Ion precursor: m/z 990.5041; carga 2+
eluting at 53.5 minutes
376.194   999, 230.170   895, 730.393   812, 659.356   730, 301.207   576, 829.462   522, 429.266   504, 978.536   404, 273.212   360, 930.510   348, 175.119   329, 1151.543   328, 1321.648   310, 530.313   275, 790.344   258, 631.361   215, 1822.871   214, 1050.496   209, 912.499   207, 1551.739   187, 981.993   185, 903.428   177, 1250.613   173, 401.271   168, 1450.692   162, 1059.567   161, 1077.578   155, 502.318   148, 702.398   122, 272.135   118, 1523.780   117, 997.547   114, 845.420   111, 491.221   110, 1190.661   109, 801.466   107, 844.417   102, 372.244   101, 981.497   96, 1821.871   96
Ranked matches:
  (tmt)-AQTEAVTFLGNQDSNR - very strong, 99%
Modified residues: a TMT 6/10/11-plex tag on the N-terminus; Chemical formula: C80[13C]4H135N24[15N]O30; Monoisotopic mass: 1978.9911 Da; Bond coverage: 12 of 15; Source protein: Polymerase (DNA-directed), delta interacting protein 2, isoform B (POLDIP2, Q8IPQ6); Order not shown by the fragments: G10-Q12, S14-N15
Ions assigned:
376.194   999 (y3), 230.170   895 (tag ion), 730.393   812 (b5), 659.356   730 (b4), 301.207   576 (b1), 829.462   522 (b6), 429.266   504 (b2), 978.536   404 (?), 273.212   360 (a1), 930.510   348 (b7), 175.119   329 (y1), 1151.543   328 (y10), 1321.648   310 (y12), 530.313   275 (b3), 790.344   258 (y7), 631.361   215 (a4), 1822.871   214 (?), 1050.496   209 (y9), 912.499   207 (b7-H2O), 1551.739   187 (y14), 981.993   185 (prec-NH3 2+), 903.428   177 (y8), 1250.613   173 (y11), 401.271   168 (a2), 1450.692   162 (y13), 1059.567   161 (b8-H2O), 1077.578   155 (b8), 502.318   148 (a3), 702.398   122 (a5), 272.135   118 (y2-NH3), 1523.780   117 (?), 997.547   114 (?), 845.420   111 (?), 491.221   110 (y4), 1190.661   109 (b9), 801.466   107 (a6), 844.417   102 (?), 372.244   101 (?), 981.497   96 (prec-H2O 2+), 1821.871   96 (?)

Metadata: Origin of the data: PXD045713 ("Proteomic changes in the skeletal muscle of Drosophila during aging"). The sample was sourced from Drosophila melanogaster. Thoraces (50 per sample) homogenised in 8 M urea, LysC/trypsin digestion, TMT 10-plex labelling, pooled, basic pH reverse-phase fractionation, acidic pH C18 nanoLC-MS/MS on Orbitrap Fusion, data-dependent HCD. The sample: run type: fraction series; strain: w1118; material: thorax (skeletal muscle), male; mixed conditions: age 1 week and 8 weeks; fraction: 13. The peptides result from digestion with trypsin. Spectra from Orbitrap Fusion, fragmentation method HCD.